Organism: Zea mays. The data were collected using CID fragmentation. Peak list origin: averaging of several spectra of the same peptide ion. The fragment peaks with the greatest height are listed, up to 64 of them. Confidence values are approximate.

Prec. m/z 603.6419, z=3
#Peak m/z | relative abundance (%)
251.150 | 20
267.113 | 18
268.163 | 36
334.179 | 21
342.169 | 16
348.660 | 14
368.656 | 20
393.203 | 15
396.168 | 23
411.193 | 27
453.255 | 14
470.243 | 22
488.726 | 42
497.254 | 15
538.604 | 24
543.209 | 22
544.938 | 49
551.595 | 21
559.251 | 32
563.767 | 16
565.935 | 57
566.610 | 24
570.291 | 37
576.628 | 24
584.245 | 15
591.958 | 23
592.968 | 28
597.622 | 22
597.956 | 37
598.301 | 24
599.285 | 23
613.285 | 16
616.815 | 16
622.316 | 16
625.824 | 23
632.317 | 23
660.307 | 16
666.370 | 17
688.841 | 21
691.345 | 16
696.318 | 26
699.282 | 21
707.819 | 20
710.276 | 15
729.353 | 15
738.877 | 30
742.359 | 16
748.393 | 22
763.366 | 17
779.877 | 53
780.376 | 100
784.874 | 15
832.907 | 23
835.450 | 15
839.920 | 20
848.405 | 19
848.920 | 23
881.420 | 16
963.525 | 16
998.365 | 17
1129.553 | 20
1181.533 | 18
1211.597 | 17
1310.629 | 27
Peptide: IHTFIATSEIHM[Oxidation]QHK
Posterior probability: 99%
PTMs: oxidation on M12; Chemical formula: C80H125N23O23S; Bond coverage: 9 of 14; Stretches of unproven order: T7-I10, M12-Q13, H14-K15
Identified fragments: 559.251 y4 | 696.318 y5 | 348.660 y5^2+ | 563.767 y9^2+ | 599.285 y10^2+ | 1310.629 y11 | 729.353 y12^2+ | 779.877 y13^2+ | 848.405 y14^2+ | 565.935 y14^3+ | 251.150 b2 | 625.824 b11^2+ | 763.366 b13^2+ | 632.317 y5-CH4SO | 334.179 b3-H2O | 616.815 b11-H2O^2+ | 597.622 precursor-H2O^3+ | 597.956 precursor-NH3^3+ | 848.920 y14^2+ 13C